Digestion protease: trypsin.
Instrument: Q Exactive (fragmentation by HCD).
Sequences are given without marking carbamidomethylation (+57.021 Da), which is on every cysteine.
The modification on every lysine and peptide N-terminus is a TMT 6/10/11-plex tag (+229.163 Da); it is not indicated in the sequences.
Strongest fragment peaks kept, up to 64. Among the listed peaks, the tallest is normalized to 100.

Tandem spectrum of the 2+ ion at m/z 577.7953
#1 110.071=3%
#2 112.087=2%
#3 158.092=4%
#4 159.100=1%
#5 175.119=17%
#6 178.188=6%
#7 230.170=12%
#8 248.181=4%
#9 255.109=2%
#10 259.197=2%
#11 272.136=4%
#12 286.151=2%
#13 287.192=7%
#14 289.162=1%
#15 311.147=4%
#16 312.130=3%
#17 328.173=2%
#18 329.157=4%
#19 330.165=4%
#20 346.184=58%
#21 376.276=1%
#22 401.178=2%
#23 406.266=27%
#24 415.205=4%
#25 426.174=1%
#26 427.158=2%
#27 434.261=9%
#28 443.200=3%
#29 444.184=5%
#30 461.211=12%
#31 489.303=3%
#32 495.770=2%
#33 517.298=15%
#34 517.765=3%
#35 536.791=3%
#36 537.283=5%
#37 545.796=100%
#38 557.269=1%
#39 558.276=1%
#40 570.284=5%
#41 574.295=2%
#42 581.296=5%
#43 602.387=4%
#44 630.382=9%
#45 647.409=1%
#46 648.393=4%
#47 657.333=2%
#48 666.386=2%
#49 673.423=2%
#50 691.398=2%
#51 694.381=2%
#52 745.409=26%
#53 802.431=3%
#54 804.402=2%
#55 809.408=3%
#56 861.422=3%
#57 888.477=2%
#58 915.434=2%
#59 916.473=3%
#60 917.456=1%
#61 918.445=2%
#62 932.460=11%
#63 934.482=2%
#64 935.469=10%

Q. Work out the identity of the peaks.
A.
- y1, 175.119
- y2, 289.162
- y3, 346.184
- y4, 461.211
- y5, 574.295
- b1, 287.192
- b2, 434.261
- b3, 581.296
- b4, 694.381
- b5, 809.408
- y1-NH3, 158.092
- y2-NH3, 272.136
- y3-H2O, 328.173
- y3-NH3, 329.157
- y4-H2O, 443.200
- y4-NH3, 444.184
- y5-NH3, 557.269
- y6-CH4SO, 657.333
- y7-CH4SO, 804.402
- b3-CH4SO, 517.298
- b4-CH4SO, 630.382
- b5-CH4SO, 745.409
- b6-CH4SO, 802.431
- b7-CH4SO, 916.473
- a1, 259.197
- a2, 406.266
- a4, 666.386
- precursor-CH4SO++, 545.796
- imm(R-NH3), 112.087
- cleaved tag, 230.170

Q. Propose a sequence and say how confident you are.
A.
  GFM(ox)IN(deam)GNR	confident

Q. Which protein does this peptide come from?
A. NADH dehydrogenase [ubiquinone] 1 alpha subcomplex assembly factor 3 (NDUFAF3, Q9BU61), residues 67 to 74.

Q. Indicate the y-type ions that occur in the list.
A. y1, y2, y3, y4 and y5.

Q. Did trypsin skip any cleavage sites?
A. Count: 0.

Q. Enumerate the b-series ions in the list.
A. b1, b2, b3, b4 and b5.